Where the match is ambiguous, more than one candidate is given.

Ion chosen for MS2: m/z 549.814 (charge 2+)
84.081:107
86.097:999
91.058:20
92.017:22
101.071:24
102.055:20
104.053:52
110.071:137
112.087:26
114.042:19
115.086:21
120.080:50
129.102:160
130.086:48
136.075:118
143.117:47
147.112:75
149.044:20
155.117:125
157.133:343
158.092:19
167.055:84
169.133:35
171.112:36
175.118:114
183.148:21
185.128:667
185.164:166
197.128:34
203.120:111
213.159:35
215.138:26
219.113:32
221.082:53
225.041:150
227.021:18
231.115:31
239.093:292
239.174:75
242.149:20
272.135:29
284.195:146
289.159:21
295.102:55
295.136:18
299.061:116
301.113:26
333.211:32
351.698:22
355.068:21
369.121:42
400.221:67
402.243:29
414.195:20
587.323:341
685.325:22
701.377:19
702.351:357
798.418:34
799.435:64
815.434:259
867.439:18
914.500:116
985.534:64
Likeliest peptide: IAVIDGQLNR - 99%
Mods: none | Calculated monoisotopic mass: 1097.6193 Da | Matched intensity: 61% | Bonds covered: 8 of 9 | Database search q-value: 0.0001 | Source protein: histidine kinase (NITMOv2_1163, A0A0K2G9Q6) | Protein's organism: Nitrospira moscoviensis | Residues the ladder does not order: G6-Q7
Fragment annotation: {"86.097": "imm L/I", "101.071": "imm Q", "112.087": "imm R-NH3", "143.117": "AV-CO internal", "157.133": "a2", "158.092": "y1-NH3", "171.112": "AV internal", "175.118": "y1", "185.128": "b2", "185.164": "VI-CO internal", "213.159": "VI internal", "242.149": "QL internal", "272.135": "y2-NH3", "284.195": "b3", "289.159": "y2", "301.113": "DGQ internal", "402.243": "y3", "414.195": "IDGQ internal", "587.323": "y5", "685.325": "y6-NH3", "702.351": "y6", "815.434": "y7", "914.500": "y8", "985.534": "y9"}

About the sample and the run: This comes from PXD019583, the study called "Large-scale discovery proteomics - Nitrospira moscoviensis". The origin of the sample is Nitrospira moscoviensis. Sample details: run type: fraction series; strain: M-1; genome: NZ_CP011801.1; material: cells; medium: NOB mineral salts medium with nitrite; setting: membrane bioreactor, steady state; extract: soluble protein fraction, high pH reversed-phase fractionated; fraction: high pH fraction 4. Proteins were subjected to digestion with trypsin. Note that the instrument was Q Exactive.